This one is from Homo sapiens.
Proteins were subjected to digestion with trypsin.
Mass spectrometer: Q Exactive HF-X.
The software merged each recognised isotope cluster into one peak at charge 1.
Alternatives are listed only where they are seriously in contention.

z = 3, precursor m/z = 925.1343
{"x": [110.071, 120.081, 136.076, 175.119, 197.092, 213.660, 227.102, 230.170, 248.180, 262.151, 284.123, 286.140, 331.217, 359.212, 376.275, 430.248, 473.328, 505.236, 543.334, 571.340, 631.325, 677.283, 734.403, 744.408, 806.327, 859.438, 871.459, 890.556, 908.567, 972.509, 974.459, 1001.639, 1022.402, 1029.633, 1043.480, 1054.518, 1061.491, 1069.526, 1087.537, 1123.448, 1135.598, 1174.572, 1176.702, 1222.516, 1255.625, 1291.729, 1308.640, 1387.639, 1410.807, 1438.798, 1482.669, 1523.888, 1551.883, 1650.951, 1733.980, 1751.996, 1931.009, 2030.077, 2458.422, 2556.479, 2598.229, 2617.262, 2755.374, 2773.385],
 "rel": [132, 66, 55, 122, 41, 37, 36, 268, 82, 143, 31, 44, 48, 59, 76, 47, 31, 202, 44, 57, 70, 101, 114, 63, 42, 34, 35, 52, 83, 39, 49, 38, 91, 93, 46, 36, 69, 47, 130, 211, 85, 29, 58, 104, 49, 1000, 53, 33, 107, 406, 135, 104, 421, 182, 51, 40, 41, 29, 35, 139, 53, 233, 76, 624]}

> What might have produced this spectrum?
(+229.16)-EALK(+229.16)EFDFLVTSEEGDNESR (near certain, 99%)

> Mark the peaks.
b7+ at 1291.729; precursor+ at 2773.385; b9+ at 1551.883; b8+ at 1438.798; intact tag at 230.170; y10+ at 1123.448; y4+ at 505.236; b10+ at 1650.951; y2+ at 262.151; y13+ at 1482.669; y1+ at 175.119; a8+ at 1410.807; a9+ at 1523.888; y11+ at 1222.516; y6+ at 677.283; b5+ at 1029.633; y9+ at 1022.402; immonium F at 120.081; b1+ at 359.212; b6+ at 1176.702; b11-H2O+ at 1733.980; a1+ at 331.217; b2+ at 430.248; b3+ at 543.334; y7+ at 806.327; b11+ at 1751.996; a5+ at 1001.639

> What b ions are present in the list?
b1, b2, b3, b5, b6, b7, b8, b9, b10 and b11.

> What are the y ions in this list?
y1, y2, y4, y6, y7, y9, y10, y11 and y13.

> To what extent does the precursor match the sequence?
The theoretical m/z is 925.1359, which gives an error of -1.8 ppm.

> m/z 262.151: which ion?
m/z 262.151 represents y2+, namely the last 2 residues (SR), charge 1+.